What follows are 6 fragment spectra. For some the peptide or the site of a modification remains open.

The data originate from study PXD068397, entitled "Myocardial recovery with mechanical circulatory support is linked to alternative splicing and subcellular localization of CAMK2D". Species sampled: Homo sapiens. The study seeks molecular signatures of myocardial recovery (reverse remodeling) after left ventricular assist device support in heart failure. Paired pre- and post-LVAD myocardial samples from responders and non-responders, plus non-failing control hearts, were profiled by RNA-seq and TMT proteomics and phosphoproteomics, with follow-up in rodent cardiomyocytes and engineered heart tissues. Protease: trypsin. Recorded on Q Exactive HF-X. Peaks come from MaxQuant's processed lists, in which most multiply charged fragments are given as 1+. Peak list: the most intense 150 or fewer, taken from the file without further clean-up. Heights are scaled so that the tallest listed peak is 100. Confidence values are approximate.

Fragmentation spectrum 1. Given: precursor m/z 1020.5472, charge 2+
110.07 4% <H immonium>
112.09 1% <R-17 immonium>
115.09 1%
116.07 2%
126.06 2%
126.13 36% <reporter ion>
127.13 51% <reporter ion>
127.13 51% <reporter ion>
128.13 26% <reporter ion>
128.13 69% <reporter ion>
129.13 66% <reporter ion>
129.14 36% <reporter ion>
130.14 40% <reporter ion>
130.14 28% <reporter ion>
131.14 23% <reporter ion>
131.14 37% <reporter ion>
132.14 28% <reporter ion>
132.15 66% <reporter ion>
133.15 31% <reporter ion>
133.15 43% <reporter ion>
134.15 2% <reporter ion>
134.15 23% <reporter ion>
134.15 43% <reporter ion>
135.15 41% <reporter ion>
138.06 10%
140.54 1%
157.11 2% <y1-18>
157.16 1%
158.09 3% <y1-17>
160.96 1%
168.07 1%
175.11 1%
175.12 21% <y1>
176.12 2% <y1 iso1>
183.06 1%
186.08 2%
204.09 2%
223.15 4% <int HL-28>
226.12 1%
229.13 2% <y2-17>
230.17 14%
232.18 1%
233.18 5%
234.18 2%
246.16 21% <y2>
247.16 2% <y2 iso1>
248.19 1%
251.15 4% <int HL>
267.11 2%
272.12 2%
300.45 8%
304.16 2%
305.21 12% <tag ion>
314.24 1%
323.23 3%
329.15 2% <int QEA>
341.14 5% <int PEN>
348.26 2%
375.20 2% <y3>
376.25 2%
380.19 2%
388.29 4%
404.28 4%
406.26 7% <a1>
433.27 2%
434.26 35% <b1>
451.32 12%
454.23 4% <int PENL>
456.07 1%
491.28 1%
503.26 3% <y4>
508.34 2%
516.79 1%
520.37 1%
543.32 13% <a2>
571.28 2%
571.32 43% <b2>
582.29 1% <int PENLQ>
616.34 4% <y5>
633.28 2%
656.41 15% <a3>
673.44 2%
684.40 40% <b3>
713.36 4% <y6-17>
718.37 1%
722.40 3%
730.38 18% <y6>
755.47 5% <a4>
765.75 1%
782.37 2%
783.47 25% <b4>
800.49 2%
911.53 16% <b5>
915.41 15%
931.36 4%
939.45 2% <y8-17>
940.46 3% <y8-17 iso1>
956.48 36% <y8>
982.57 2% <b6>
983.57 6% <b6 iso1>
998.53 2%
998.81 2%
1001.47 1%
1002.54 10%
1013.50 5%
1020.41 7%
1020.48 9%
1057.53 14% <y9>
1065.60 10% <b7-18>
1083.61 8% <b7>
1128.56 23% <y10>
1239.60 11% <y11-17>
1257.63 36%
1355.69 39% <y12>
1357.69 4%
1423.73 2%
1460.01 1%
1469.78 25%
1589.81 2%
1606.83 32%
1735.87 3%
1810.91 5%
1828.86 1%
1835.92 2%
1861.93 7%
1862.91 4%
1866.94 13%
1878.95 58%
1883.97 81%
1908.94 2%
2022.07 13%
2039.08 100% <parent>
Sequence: (tmtpro)-EHLVQATPENLQEAR with an M+1 precursor (very high)
Formula: C81[13C]7H144N24[15N]2O29; Share of listed intensity explained: 74%; Bond coverage: 13 of 14

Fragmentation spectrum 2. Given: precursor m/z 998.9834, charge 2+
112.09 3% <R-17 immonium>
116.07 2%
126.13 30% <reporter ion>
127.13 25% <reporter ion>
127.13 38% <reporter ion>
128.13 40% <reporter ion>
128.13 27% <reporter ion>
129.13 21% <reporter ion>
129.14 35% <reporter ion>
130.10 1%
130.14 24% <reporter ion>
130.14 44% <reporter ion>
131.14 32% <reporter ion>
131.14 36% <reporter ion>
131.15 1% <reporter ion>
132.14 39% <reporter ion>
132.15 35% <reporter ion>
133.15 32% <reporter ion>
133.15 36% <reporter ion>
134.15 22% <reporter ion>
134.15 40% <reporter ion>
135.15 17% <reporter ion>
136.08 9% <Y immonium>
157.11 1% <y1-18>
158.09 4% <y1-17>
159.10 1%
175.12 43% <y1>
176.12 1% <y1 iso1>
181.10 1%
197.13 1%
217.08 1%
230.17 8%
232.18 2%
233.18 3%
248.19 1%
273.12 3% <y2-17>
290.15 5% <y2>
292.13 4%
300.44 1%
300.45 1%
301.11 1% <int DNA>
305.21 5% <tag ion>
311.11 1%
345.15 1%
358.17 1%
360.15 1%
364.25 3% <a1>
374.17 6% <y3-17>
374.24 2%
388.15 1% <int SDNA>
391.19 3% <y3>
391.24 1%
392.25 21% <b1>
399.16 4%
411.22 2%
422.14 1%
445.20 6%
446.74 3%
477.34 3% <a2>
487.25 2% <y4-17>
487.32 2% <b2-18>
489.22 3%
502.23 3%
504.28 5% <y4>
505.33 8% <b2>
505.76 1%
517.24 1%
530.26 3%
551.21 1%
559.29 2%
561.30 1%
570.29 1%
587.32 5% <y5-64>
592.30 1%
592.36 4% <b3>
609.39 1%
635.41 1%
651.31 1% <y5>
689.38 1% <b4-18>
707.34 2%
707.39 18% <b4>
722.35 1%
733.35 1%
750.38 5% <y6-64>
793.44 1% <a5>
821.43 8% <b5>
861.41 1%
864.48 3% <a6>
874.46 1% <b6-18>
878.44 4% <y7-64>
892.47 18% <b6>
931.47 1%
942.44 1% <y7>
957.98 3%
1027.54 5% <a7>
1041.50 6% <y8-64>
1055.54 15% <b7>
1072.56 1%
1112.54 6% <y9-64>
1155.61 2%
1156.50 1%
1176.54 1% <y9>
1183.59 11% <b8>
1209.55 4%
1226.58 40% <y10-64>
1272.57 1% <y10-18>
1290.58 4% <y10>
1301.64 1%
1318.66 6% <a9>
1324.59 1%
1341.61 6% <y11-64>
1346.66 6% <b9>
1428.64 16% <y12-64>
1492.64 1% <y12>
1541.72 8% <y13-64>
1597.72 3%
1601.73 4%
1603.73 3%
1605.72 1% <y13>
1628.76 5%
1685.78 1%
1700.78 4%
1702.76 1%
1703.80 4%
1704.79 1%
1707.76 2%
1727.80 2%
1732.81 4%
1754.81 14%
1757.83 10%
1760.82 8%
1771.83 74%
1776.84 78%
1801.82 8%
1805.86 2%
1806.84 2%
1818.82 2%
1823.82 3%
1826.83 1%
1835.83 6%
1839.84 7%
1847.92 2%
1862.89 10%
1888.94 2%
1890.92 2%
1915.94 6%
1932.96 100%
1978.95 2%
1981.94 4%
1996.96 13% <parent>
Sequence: (tmtpro)-SISDNAYQYM(ox)LTDR (very high)
Formula: C79[13C]7H134N20[15N]2O30S; Share of listed intensity explained: 66%; Bond coverage: 13 of 13; Peptide ends: one end was not made by the enzyme

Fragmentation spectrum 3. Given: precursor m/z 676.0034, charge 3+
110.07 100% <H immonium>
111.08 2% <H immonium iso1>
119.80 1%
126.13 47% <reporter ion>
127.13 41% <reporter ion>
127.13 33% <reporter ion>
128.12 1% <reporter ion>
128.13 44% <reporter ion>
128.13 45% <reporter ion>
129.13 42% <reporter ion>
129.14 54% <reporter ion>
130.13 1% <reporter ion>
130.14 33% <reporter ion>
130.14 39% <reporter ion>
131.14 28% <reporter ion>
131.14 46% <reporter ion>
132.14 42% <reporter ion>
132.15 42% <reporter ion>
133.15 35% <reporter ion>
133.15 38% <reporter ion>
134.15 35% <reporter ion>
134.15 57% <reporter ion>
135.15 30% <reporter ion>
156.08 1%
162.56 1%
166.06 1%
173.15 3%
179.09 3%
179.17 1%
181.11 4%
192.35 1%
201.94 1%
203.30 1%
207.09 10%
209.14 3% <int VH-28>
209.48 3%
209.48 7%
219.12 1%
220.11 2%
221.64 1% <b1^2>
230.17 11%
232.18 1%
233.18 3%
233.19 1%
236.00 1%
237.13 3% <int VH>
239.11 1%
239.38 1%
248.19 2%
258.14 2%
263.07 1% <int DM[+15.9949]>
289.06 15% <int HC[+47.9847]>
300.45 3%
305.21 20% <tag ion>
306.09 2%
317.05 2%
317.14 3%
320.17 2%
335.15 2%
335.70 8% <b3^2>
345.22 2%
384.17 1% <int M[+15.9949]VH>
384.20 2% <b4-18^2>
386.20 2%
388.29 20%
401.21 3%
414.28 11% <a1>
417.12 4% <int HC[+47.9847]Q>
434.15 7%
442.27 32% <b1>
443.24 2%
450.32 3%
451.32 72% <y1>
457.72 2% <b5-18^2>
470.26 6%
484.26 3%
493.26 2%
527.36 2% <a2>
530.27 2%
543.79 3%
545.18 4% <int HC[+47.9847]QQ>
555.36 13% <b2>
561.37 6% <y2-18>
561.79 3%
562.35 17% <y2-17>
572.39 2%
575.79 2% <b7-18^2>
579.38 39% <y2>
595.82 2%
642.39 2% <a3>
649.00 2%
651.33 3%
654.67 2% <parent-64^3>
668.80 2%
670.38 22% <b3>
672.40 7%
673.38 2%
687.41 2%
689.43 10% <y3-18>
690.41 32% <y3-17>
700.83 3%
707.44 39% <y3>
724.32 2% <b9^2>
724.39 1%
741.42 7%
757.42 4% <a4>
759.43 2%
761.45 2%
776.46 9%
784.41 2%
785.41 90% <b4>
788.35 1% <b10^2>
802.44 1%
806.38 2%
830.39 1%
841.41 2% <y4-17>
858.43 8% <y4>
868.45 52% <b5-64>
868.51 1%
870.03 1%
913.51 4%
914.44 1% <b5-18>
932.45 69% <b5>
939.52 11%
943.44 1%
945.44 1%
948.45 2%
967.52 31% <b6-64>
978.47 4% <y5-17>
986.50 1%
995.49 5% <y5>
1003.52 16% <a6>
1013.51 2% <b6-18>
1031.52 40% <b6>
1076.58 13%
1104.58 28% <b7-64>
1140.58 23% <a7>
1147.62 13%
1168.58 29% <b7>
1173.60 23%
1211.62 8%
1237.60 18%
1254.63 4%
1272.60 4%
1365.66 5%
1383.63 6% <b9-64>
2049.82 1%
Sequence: [+304.2071]-HLDDM[+15.9949]VHC[+47.9847]QQK[+304.2071] (low)

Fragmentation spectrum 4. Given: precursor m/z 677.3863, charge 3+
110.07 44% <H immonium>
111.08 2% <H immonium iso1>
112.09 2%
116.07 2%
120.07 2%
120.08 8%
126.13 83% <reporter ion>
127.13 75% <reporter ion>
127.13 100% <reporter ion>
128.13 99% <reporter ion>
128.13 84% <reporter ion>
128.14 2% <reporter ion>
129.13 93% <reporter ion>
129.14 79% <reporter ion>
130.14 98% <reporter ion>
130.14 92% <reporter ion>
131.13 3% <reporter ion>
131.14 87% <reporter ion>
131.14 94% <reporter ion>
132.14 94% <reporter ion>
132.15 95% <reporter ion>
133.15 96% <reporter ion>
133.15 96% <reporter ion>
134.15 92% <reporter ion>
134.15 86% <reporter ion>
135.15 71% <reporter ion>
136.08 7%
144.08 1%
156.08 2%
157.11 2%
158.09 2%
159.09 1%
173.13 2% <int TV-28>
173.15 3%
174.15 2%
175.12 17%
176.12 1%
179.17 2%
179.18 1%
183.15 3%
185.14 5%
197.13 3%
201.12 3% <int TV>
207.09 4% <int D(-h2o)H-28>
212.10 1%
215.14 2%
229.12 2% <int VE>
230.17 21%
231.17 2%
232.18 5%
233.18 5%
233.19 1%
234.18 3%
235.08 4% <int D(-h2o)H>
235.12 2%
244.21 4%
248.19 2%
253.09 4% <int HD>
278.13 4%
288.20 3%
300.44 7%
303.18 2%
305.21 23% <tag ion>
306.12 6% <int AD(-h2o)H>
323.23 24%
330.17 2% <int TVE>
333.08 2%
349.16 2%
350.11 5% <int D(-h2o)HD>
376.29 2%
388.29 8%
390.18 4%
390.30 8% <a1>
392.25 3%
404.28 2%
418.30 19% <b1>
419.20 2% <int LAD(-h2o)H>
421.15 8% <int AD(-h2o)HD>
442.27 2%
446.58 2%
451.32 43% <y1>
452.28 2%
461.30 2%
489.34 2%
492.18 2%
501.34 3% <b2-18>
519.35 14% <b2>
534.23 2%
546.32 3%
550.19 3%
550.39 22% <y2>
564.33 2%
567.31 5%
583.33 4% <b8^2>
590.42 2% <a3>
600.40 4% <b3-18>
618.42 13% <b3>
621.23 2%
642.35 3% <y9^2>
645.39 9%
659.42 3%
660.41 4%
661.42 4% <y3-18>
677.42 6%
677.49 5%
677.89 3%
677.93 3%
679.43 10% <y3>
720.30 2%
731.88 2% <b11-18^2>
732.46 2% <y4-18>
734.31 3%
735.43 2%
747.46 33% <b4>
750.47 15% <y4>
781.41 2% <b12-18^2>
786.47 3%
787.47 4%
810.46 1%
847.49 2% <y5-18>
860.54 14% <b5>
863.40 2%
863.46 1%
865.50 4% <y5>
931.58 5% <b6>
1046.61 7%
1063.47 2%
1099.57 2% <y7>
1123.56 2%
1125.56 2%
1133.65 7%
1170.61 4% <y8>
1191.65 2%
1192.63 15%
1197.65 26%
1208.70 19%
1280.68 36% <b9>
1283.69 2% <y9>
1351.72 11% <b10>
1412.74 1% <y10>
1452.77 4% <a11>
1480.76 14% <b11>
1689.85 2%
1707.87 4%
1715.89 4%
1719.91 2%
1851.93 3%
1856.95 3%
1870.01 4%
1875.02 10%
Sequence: (tmtpro)-LTVELAD(-h2o)HDAEVK(tmtpro) (low); or (tmtpro)-LTVELADHD(-h2o)AEVK(tmtpro) (very low)
The site of the modification is ambiguous.

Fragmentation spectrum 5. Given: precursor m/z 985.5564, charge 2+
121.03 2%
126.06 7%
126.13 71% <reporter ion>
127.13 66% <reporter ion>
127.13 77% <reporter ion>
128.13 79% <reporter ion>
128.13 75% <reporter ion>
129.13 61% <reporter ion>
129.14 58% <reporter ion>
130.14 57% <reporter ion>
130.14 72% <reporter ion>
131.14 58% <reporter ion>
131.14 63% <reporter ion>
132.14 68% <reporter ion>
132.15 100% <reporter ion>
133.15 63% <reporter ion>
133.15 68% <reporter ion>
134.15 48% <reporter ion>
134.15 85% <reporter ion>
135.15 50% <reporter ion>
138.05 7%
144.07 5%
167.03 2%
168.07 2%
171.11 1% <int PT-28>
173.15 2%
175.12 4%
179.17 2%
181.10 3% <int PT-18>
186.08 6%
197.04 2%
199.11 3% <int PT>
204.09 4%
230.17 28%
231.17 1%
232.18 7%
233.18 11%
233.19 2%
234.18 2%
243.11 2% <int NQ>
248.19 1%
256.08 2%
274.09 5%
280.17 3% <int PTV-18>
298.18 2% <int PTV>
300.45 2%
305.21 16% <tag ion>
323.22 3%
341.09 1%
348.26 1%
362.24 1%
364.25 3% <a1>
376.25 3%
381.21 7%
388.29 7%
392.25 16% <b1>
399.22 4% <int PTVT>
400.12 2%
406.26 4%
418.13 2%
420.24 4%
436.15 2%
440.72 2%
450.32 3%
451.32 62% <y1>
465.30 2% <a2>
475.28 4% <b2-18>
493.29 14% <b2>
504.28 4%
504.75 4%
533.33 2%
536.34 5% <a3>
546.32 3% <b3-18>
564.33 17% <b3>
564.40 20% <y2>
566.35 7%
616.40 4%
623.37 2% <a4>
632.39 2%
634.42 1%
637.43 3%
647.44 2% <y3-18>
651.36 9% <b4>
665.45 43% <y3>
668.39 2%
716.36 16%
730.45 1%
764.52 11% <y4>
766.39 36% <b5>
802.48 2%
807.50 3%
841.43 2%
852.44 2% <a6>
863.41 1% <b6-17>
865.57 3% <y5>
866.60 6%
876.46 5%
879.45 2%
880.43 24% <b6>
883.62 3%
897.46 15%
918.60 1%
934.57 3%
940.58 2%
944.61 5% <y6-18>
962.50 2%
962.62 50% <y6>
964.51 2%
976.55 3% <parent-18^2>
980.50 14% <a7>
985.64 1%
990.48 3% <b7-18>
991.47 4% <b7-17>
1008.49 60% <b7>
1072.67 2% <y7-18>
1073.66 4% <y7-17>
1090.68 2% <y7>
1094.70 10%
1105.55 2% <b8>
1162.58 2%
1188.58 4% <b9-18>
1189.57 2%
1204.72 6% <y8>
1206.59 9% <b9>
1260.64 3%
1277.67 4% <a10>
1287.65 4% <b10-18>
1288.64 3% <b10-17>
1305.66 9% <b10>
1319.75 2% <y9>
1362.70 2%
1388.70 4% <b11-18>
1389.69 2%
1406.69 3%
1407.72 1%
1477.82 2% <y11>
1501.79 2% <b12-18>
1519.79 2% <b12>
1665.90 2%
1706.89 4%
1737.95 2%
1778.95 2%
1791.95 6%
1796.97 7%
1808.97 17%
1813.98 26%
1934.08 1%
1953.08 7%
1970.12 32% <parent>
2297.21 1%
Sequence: (tmtpro)-STASDNQPTVTIK(tmtpro) (very high)
Formula: C72[13C]14H146N18[15N]4O29; Share of listed intensity explained: 84%; Bond coverage: 12 of 12; Peptide ends: one end was not made by the enzyme

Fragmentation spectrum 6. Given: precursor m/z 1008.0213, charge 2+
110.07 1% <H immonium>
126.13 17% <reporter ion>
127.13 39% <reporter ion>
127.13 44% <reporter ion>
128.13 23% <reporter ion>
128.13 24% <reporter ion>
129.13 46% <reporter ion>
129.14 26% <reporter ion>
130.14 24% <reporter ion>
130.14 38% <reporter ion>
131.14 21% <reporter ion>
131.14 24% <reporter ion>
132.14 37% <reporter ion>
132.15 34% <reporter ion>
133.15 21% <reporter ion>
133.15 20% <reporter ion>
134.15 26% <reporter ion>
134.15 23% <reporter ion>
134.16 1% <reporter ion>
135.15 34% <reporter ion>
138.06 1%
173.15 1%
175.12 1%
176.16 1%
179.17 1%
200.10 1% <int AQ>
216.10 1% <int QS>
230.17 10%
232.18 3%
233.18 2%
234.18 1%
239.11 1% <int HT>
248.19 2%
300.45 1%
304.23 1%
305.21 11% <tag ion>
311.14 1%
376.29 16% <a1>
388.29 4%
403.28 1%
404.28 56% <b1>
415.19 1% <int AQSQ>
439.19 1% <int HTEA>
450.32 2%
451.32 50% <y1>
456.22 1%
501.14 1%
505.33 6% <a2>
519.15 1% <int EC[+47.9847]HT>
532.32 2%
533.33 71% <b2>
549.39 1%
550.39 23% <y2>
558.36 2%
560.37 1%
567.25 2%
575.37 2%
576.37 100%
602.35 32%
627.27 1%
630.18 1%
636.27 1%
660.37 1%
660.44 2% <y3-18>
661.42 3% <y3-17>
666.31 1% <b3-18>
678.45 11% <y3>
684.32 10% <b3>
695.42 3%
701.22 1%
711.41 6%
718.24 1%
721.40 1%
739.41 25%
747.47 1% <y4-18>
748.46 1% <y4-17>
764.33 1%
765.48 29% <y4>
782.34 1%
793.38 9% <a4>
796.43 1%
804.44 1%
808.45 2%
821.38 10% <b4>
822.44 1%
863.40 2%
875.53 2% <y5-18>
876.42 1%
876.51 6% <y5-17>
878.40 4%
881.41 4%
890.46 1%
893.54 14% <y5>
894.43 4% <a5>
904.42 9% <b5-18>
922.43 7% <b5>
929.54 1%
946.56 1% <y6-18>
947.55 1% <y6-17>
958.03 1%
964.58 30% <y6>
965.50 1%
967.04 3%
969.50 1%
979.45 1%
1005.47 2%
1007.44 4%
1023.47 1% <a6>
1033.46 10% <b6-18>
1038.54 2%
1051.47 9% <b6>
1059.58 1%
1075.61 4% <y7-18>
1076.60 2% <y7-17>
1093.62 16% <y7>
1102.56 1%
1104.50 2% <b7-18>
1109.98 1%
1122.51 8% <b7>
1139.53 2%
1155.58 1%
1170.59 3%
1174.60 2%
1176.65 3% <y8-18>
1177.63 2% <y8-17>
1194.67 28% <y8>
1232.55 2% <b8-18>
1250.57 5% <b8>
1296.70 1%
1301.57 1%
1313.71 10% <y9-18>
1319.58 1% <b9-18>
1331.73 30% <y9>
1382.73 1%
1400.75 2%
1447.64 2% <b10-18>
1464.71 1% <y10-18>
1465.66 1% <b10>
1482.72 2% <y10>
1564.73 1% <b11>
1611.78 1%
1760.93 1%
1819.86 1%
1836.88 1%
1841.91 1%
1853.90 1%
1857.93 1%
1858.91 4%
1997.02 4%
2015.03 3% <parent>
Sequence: [+304.2071]-VEC[+47.9847]HTEAQSQVK[+304.2071] (low)